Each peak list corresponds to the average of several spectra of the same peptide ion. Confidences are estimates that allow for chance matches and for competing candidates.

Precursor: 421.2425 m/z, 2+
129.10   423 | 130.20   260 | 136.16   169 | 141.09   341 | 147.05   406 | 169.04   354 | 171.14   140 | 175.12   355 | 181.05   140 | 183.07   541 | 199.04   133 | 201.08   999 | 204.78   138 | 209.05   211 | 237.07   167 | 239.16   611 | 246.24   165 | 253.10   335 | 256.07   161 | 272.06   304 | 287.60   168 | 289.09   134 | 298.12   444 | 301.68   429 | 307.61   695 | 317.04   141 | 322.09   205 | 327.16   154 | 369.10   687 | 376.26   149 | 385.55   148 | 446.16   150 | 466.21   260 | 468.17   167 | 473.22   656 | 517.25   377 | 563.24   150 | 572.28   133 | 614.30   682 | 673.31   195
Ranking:
* APTVPSAAK - very strong
Modifications: none
Molecular formula: C37H64N10O12
Calculated mass: 840.4705 Da
Backbone bonds with an ion: 6 of 8
Order not shown by the fragments: A1-P2
Assignments:
129.10 → y(1)-H2O
141.09 → a(2)
147.05 → y(1)
169.04 → b(2)
237.07 → y(5)(2+)
289.09 → y(3)
369.10 → b(4)
376.26 → y(4)
466.21 → b(5)
473.22 → y(5)
572.28 → y(6)
673.31 → y(7)

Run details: The analysed material came from Zea mays. Method used for fragmentation: HCD. Fragments were measured at unit resolution, so match them within 0.5 m/z.